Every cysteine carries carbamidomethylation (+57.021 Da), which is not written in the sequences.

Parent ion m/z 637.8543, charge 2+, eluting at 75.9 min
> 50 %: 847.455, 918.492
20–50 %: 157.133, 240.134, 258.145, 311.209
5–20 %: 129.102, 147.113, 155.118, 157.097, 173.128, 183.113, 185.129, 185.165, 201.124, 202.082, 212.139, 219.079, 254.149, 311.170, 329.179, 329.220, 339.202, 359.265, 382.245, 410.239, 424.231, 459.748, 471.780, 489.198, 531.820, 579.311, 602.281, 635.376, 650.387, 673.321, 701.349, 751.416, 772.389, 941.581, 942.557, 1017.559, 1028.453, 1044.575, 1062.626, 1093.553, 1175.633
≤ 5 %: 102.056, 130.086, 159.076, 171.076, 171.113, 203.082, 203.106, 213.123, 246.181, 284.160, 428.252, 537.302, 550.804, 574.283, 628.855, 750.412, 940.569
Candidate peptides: {"VGTVAPDFELVK": "confident, 99%"}
Formula: C59H95N13O18
Calculated monoisotopic mass: 1273.6918 Da
Share of listed intensity explained: 61%
Bonds covered: 9 of 11
Organism: Bacteroides intestinalis
Observed mass: 1273.694 Da
Explained peaks: 102.06 = E immonium, 129.10 = a2, 130.09 = y1-NH3, 147.11 = y1, 157.10 = b2, 159.08 = GT internal, 171.11 = VA internal, 173.13 = TV-CO internal, 183.11 = TV-H2O internal, 201.12 = TV internal, 240.13 = b3-H2O, 246.18 = y2, 258.15 = b3, 339.20 = b4-H2O, 359.27 = y3, 410.24 = b5-H2O, 424.23 = y7²⁺, 428.25 = b5, 459.75 = y8²⁺, 489.20 = PDFE internal, 550.80 = y10-H2O²⁺, 579.31 = y11-H2O²⁺, 602.28 = PDFEL internal, 635.38 = y5, 701.35 = PDFELV internal, 847.46 = y7, 918.49 = y8, 1017.56 = y9, 1175.63 = y11

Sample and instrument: Proteins were subjected to digestion with trypsin. These are HCD spectra acquired on Orbitrap Exploris 480.